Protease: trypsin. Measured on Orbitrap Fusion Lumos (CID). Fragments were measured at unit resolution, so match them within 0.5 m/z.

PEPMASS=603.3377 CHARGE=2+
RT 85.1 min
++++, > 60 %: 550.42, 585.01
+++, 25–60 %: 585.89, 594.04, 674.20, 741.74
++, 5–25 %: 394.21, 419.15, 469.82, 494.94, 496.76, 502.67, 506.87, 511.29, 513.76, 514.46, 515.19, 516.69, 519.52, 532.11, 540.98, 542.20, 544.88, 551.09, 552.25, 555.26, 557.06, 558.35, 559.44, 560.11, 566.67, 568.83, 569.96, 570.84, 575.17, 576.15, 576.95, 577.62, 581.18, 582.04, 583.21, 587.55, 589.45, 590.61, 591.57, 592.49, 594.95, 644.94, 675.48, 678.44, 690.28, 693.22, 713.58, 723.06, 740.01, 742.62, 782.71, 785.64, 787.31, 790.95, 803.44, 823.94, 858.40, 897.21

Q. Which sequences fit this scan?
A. SPYALC[Carbamidomethyl]LLIR 99%

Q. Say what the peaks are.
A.
419.15 → b4
514.46 → y4
532.11 → b5
594.04 → precursor-H2O^2
674.20 → y5
787.31 → y6 or b7-H2O
858.40 → y7

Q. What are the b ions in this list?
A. b4 and b5.

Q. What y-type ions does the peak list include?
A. y4, y5 and y7.

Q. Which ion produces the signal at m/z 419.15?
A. The signal at m/z 419.15 is annotated b4: the first 4 residues (SPYA), charge 1+.

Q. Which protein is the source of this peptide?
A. Coatomer subunit gamma (PIBRA_LOCUS8813, A0A9P0TJ09, Pieris brassicae), residues 225 to 234 (not unique: other genes encoding it, 1).